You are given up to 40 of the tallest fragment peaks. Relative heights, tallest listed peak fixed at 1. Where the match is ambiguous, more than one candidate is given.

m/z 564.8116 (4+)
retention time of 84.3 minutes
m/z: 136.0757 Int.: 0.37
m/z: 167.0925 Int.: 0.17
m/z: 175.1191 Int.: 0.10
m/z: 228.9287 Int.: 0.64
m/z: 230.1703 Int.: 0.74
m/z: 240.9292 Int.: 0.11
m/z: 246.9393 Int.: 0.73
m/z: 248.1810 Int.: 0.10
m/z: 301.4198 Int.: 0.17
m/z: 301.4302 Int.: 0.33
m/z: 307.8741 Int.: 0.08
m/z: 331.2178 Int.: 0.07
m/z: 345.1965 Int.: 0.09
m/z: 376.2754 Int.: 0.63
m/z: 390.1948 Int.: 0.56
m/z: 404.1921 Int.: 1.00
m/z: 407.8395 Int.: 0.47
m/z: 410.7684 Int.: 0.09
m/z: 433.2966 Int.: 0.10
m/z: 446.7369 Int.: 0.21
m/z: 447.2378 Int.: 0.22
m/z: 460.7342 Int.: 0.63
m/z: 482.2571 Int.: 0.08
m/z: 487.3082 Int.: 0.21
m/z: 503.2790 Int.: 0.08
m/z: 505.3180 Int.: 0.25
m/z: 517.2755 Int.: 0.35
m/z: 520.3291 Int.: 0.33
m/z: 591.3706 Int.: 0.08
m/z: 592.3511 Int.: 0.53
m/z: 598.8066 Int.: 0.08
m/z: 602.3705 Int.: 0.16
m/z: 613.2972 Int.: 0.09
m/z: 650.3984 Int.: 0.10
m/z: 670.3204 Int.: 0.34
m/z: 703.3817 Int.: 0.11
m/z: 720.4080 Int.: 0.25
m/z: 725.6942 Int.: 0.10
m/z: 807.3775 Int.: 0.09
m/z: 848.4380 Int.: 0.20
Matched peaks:
ion	m/z
y1	376.2754
y2	505.3180
y3	592.3511
y4	720.4080
b1	345.1965
b2	482.2571
b3	613.2972
b4	670.3204
b5	807.3775
b5^2	404.1921
b6^2	460.7342
b7^2	517.2755
b8^2	598.8066
y2-H2O	487.3082
y4-NH3	703.3817
immonium Y	136.0757
whole tag	230.1703
Peptide call: (tmt)-DHMGHLLYQLVQSEK(tmt) - 0.99
Mods: a TMT 6/10/11-plex tag on the N-terminus and a TMT 6/10/11-plex tag on K15
Formula: C95[13C]8H164N24[15N]2O28S
Error: +1.5 ppm
Explained intensity: 53%
Bonds covered: 12 of 14
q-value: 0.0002
Protein: Eukaryotic translation initiation factor 4 gamma 3 (Eif4g3, Q80XI3)
Residues: 1269-1283
Taxon: Mus musculus
Measured neutral mass: 2255.217 Da

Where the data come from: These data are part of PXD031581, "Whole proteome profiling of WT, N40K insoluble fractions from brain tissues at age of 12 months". This one is from Mus musculus. Sample conditions: run type: fraction series; material: hippocampus; time: 12 months of age; extract: RIPA-insoluble fraction (8 M urea, 2% SDS); tmt mix: wild type and N40K transgenic; fraction: 25. The peptides result from digestion with trypsin. The spectra come from Q Exactive HF, and fragmentation was by HCD.